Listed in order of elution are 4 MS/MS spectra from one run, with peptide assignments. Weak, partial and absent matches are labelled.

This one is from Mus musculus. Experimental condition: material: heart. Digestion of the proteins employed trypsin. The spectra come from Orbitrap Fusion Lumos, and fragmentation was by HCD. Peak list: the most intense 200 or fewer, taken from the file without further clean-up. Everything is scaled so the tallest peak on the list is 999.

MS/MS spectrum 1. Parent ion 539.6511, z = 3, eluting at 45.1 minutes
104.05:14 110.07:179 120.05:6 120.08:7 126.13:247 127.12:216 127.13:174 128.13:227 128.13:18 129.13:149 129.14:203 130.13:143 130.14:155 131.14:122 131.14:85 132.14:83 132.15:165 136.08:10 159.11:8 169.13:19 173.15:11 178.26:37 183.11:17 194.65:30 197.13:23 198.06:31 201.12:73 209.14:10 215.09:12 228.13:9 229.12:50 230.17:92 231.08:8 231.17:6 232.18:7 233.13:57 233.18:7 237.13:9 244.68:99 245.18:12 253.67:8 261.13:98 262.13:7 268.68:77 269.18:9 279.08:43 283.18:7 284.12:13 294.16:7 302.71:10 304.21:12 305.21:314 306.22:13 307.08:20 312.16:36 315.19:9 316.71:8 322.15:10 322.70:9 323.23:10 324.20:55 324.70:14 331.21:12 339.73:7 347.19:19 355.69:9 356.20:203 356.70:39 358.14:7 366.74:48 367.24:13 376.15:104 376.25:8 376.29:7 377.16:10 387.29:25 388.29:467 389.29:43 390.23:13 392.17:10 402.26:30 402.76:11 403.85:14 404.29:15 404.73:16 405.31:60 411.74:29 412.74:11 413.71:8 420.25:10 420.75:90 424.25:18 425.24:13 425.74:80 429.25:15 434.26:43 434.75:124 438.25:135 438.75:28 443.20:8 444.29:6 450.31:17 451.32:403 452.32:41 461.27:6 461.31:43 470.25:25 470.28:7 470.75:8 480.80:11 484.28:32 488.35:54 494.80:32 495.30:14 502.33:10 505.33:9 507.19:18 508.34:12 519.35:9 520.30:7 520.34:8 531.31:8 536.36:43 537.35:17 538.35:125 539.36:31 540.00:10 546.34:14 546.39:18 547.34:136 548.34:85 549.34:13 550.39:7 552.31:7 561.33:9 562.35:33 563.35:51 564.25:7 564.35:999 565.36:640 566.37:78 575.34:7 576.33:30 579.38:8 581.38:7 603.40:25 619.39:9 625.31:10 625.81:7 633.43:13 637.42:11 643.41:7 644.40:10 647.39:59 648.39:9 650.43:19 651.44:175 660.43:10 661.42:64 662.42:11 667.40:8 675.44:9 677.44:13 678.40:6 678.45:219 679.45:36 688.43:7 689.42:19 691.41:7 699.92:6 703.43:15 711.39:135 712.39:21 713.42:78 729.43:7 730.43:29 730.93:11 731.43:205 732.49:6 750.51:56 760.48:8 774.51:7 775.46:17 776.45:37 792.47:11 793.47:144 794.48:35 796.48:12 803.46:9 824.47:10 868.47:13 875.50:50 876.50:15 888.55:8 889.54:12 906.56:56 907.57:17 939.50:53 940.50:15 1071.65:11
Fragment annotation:
m/z 104.05: imm(M)
m/z 126.13: reporter
m/z 127.12: reporter
m/z 127.13: reporter
m/z 128.13: reporter
m/z 128.13: reporter
m/z 129.13: reporter
m/z 129.14: reporter
m/z 130.13: reporter
m/z 130.14: reporter
m/z 131.14: reporter
m/z 131.14: reporter
m/z 132.14: reporter
m/z 132.15: reporter
m/z 201.12: LD-CO internal
m/z 228.13: LN internal
m/z 229.12: LD internal
m/z 233.13: M[+15.9949]L-CO internal
m/z 261.13: M[+15.9949]L internal
m/z 262.13: M[+15.9949]L internal isotope
m/z 279.08: MM[+15.9949] internal
m/z 283.18: y2++
m/z 305.21: tag ion
m/z 306.22: tag ion isotope
m/z 331.21: y3-NH3++
m/z 339.73: y3++
m/z 347.19: b3-H2O++
m/z 356.20: b3++
m/z 356.70: b3++ isotope
m/z 376.15: M[+15.9949]LD internal
m/z 377.16: M[+15.9949]LD internal isotope
m/z 392.17: MM[+15.9949]L internal
m/z 405.31: a1
m/z 412.74: b4++
m/z 451.32: y1
m/z 452.32: y1 isotope
m/z 470.25: b5++
m/z 470.75: b5++ isotope
m/z 507.19: MM[+15.9949]LD internal
m/z 536.36: a2
m/z 546.34: b2-H2O
m/z 548.34: y2-NH3
m/z 549.34: y2-NH3 isotope
m/z 564.35: b2
m/z 565.36: y2
m/z 566.37: y2 isotope
m/z 647.39: b3-CH4SO
m/z 648.39: b3-CH4SO isotope
m/z 661.42: y3-NH3
m/z 662.42: y3-NH3 isotope
m/z 678.45: y3
m/z 679.45: y3 isotope
m/z 711.39: b3
m/z 712.39: b3 isotope
m/z 760.48: b4-CH4SO
m/z 776.45: y4-NH3
m/z 793.47: y4
m/z 794.48: y4 isotope
m/z 796.48: a4
m/z 824.47: b4
m/z 875.50: b5-CH4SO
m/z 876.50: b5-CH4SO isotope
m/z 888.55: y5-H2O
m/z 889.54: y5-NH3
m/z 906.56: y5
m/z 907.57: y5 isotope
m/z 939.50: b5
m/z 940.50: b5 isotope
Ranking:
* K[+304.2071]MM[+15.9949]LDLNK[+304.2071]: 0.60
* [+304.2071]-KMM[+15.9949]LDLNK[+304.2071]: 0.30
The doubt is over which residue is modified.
Protein match: Trifunctional enzyme subunit beta, mitochondrial (Hadhb, Q99JY0)

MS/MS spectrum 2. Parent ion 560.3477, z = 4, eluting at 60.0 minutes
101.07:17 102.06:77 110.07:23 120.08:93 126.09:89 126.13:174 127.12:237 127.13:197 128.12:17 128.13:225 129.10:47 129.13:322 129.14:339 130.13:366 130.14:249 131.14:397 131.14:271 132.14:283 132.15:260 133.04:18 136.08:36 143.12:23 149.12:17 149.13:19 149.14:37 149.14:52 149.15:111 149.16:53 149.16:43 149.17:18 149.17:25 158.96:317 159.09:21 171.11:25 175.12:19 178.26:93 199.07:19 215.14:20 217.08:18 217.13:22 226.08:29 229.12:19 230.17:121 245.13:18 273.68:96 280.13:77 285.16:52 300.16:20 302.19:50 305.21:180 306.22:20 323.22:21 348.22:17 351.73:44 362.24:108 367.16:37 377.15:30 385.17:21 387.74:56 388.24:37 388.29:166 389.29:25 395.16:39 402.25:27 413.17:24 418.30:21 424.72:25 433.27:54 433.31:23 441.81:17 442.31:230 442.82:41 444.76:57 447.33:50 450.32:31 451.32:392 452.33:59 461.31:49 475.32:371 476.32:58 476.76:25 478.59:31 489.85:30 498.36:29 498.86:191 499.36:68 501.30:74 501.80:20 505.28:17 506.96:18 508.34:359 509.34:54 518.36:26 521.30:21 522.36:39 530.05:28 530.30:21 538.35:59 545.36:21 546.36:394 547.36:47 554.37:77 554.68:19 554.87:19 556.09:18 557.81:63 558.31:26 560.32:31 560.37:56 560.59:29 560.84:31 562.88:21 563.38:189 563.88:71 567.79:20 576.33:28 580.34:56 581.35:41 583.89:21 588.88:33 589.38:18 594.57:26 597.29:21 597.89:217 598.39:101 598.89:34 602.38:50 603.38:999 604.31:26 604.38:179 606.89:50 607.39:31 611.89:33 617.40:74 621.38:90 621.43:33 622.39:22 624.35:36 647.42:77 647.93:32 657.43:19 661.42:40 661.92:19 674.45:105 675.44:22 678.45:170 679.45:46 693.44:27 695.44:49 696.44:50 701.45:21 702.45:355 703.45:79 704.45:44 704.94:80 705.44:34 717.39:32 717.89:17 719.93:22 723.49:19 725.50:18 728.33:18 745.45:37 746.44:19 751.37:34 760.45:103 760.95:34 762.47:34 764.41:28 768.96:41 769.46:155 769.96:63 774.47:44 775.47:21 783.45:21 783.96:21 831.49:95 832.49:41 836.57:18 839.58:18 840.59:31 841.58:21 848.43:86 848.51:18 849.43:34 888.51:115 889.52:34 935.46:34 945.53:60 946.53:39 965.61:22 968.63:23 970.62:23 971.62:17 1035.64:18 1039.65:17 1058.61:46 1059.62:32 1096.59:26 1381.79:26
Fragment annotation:
m/z 102.06: imm(E)
m/z 126.13: reporter
m/z 127.12: reporter
m/z 127.13: reporter
m/z 128.12: reporter
m/z 128.13: reporter
m/z 129.13: reporter
m/z 129.14: reporter
m/z 130.13: reporter
m/z 130.14: reporter
m/z 131.14: reporter
m/z 131.14: reporter
m/z 132.14: reporter
m/z 132.15: reporter
m/z 199.07: S[-18.0106]E internal
m/z 229.12: VE internal
m/z 305.21: tag ion
m/z 306.22: tag ion isotope
m/z 362.24: b1
m/z 442.31: y2++
m/z 442.82: y2++ isotope
m/z 447.33: a2
m/z 451.32: y1
m/z 452.33: y1 isotope
m/z 475.32: b2
m/z 476.32: b2 isotope
m/z 498.86: y3++
m/z 499.36: y3++ isotope
m/z 518.36: a3
m/z 546.36: b3
m/z 547.36: b3 isotope
m/z 554.37: y4-H2O++
m/z 554.87: y4-H2O++ isotope
m/z 556.09: precursor-NH3++++
m/z 563.38: y4++
m/z 563.88: y4++ isotope
m/z 588.88: y5-H2O++
m/z 589.38: y5-H2O++ isotope
m/z 597.89: y5++
m/z 598.39: y5++ isotope
m/z 598.89: y5++ 2nd isotope
m/z 603.38: b4
m/z 647.42: y6++
m/z 647.93: y6++ isotope
m/z 657.43: ELK[+304.2071]-H2O internal
m/z 674.45: a5
m/z 675.44: ELK[+304.2071] internal
m/z 695.44: y7-H2O++
m/z 702.45: b5
m/z 703.45: b5 isotope
m/z 704.45: b5 2nd isotope
m/z 760.45: y8-NH3++
m/z 760.95: y8-NH3++ isotope
m/z 768.96: y8++
m/z 831.49: b6
m/z 832.49: b6 isotope
m/z 945.53: b7
m/z 946.53: b7 isotope
m/z 1096.59: b9-NH3
Ranking:
* [+304.2071]-GLAGVENVS[-18.0106]ELK[+304.2071]K[+304.2071]: 0.60
* [+304.2071]-GLAGVENVSE[-18.0106]LK[+304.2071]K[+304.2071]: 0.30
The doubt is over which residue is modified.
Protein match: Glycogen phosphorylase, muscle form (Pygm, Q9WUB3)

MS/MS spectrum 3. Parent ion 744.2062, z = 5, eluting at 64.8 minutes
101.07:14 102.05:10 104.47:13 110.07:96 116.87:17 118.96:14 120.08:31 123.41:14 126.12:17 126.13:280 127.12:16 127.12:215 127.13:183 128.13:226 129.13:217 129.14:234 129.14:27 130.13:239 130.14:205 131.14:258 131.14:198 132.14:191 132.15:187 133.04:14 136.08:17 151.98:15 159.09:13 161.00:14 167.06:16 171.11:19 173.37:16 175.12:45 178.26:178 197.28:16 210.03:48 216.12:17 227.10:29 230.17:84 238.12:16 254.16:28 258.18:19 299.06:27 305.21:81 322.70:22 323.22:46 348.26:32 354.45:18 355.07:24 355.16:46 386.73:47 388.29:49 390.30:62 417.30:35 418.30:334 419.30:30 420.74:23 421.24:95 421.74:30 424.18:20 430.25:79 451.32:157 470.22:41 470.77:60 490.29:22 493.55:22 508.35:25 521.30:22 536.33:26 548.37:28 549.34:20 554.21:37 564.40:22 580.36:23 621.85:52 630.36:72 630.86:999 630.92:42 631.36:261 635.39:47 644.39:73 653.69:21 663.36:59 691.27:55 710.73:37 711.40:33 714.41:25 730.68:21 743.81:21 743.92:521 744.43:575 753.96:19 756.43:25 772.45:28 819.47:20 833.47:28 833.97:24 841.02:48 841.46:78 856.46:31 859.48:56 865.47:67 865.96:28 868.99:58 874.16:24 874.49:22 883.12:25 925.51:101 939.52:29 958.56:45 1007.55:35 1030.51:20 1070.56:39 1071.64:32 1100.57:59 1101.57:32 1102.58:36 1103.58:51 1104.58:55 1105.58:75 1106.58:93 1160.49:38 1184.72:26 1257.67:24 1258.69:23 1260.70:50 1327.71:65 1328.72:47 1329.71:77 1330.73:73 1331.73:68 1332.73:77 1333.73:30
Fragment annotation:
m/z 101.07: imm(Q)
m/z 102.05: imm(E)
m/z 110.07: imm(H)
m/z 126.12: reporter
m/z 126.13: reporter
m/z 127.12: reporter
m/z 127.12: reporter
m/z 127.13: reporter
m/z 128.13: reporter
m/z 129.13: reporter
m/z 129.14: reporter
m/z 129.14: reporter
m/z 130.13: reporter
m/z 130.14: reporter
m/z 131.14: reporter
m/z 131.14: reporter
m/z 132.14: reporter
m/z 132.15: reporter
m/z 133.04: imm(C(cam))
m/z 159.09: imm(W)
m/z 227.10: PE internal
m/z 254.16: PR internal
m/z 305.21: tag ion
m/z 355.16: PEQ internal
m/z 390.30: a1
m/z 418.30: b1
m/z 419.30: b1 isotope
m/z 451.32: y1
m/z 470.22: PTGVD internal
m/z 621.85: y7-H2O++
m/z 630.86: y7++
m/z 631.36: y7++ isotope
m/z 635.39: y2-H2O
m/z 644.39: b3
m/z 663.36: b15+++
m/z 772.45: b4
m/z 833.47: b12++
m/z 833.97: b12++ isotope
m/z 856.46: y12-H2O++
m/z 859.48: b5
m/z 865.47: y12++
m/z 865.96: y12++ isotope
m/z 868.99: b13++
m/z 958.56: b6
m/z 1007.55: y5
m/z 1071.64: b7
m/z 1100.57: y26+++
m/z 1184.72: b8
m/z 1260.70: y7
Ranking:
* [+304.2071]-IPEQSVLLLHAC[+57.0215]AHNPTGVDPRPEQW[+15.9949]K[+304.2071]: 0.60
* [+304.2071]-IPEQSVLLLHAC[+57.0215]AHNPTGVDPRP[+15.9949]EQWK[+304.2071]: 0.10
The doubt is over which residue is modified.

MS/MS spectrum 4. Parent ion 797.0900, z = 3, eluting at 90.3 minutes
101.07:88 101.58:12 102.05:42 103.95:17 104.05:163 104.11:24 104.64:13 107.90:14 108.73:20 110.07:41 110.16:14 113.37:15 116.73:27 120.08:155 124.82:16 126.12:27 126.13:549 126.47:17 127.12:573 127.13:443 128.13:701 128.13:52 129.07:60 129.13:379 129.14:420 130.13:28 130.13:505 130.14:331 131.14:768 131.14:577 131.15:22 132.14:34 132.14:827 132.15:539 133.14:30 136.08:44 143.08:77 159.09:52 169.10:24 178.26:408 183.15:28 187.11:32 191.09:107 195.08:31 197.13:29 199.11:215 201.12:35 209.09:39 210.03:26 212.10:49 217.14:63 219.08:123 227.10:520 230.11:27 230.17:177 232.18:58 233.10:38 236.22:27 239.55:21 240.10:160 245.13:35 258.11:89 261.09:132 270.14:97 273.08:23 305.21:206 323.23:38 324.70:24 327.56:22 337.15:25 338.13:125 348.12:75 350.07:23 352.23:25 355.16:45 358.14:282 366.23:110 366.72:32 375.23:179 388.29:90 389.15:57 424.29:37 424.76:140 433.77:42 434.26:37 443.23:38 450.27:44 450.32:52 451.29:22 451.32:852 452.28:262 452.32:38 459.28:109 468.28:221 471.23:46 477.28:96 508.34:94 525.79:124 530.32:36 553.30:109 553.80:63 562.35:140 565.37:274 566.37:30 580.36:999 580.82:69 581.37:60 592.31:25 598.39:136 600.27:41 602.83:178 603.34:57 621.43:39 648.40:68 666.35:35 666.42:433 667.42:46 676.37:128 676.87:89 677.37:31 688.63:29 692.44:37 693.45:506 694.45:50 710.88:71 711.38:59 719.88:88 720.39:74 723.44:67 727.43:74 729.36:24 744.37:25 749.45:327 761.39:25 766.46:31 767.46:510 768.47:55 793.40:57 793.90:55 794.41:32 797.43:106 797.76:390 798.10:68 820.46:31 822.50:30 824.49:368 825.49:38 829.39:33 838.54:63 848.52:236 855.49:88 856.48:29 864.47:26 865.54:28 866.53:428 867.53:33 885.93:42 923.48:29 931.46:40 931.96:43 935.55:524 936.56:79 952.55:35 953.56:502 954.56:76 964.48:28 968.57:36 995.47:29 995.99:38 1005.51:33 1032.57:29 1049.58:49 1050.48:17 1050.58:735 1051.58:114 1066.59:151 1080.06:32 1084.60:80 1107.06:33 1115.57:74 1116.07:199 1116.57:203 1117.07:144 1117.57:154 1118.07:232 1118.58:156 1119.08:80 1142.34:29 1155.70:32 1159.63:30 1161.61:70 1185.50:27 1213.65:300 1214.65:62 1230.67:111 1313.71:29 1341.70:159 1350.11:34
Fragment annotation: nothing assigned
Ranking: unidentified